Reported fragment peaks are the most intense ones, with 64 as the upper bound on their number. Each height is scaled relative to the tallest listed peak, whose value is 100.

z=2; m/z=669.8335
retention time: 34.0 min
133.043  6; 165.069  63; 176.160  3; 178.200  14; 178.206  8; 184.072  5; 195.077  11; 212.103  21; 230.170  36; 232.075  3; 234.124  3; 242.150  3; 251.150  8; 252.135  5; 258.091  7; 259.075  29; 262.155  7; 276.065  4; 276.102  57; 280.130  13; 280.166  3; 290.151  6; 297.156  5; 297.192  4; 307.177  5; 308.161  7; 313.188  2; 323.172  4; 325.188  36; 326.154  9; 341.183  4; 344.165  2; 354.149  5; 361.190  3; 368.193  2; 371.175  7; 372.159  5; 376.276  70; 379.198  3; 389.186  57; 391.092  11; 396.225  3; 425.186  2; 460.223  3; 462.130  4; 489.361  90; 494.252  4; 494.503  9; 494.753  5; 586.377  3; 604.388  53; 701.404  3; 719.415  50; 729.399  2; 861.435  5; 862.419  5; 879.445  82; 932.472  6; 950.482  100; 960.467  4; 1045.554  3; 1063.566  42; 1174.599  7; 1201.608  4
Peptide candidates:
- M[Oxidation]QLAC[Carbamidomethyl]DDLK[TMT6plex] 0.99
PTMs: oxidation on M1, carbamidomethylation on C5 and a TMT 6/10/11-plex tag on K9
Calculated monoisotopic mass: 1337.6522 Da
Bond coverage: 7 of 8
Source protein: Tetratricopeptide repeat protein 39C (Ttc39c, Q8VE09)
Taxon: Mus musculus
Peak annotations:
133.043  6 imm. C(cam); 165.069  63 n/a; 176.160  3 n/a; 178.200  14 n/a; 178.206  8 n/a; 184.072  5 n/a; 195.077  11 n/a; 212.103  21 b2-CH4SO+; 230.170  36 intact tag; 232.075  3 internal AC[Carbamidomethyl]; 234.124  3 n/a; 242.150  3 internal QL; 251.150  8 n/a; 252.135  5 n/a; 258.091  7 b2-H2O+; 259.075  29 b2-NH3+; 262.155  7 n/a; 276.065  4 internal C[Carbamidomethyl]D; 276.102  57 b2+; 280.130  13 n/a; 280.166  3 n/a; 290.151  6 n/a; 297.156  5 n/a; 297.192  4 n/a; 307.177  5 n/a; 308.161  7 n/a; 313.188  2 internal QLA; 323.172  4 n/a; 325.188  36 b3-CH4SO+; 326.154  9 n/a; 341.183  4 n/a; 344.165  2 n/a; 354.149  5 n/a; 361.190  3 a3+; 368.193  2 n/a; 371.175  7 b3-H2O+; 372.159  5 b3-NH3+; 376.276  70 y1+; 379.198  3 n/a; 389.186  57 b3+; 391.092  11 internal C[Carbamidomethyl]DD; 396.225  3 b4-CH4SO+; 425.186  2 n/a; 460.223  3 b4+; 462.130  4 internal AC[Carbamidomethyl]DD; 489.361  90 y2+; 494.252  4 n/a; 494.503  9 n/a; 494.753  5 n/a; 586.377  3 y3-H2O+; 604.388  53 y3+; 701.404  3 y4-H2O+; 719.415  50 y4+; 729.399  2 n/a; 861.435  5 y5-H2O+; 862.419  5 y5-NH3+; 879.445  82 y5+; 932.472  6 y6-H2O+; 950.482  100 y6+; 960.467  4 n/a; 1045.554  3 y7-H2O+; 1063.566  42 y7+; 1174.599  7 y8-NH3+; 1201.608  4 n/a

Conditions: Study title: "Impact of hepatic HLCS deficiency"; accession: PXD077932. In terms of species, the sample is from Mus musculus. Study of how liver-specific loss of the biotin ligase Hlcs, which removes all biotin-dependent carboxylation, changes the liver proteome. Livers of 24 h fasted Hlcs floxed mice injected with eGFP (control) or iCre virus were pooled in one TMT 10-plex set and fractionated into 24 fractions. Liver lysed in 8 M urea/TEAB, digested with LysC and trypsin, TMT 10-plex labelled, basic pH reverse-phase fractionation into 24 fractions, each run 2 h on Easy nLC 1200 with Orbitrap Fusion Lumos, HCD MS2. Sample details: run type: fraction series; material: liver; genotype: Hlcs floxed; time: 24 h fasted; tmt mix: eGFP-injected control and iCre-injected Hlcs liver knockout; fraction: 3. Proteolytic enzyme: trypsin. Measured on Orbitrap Fusion Lumos (HCD).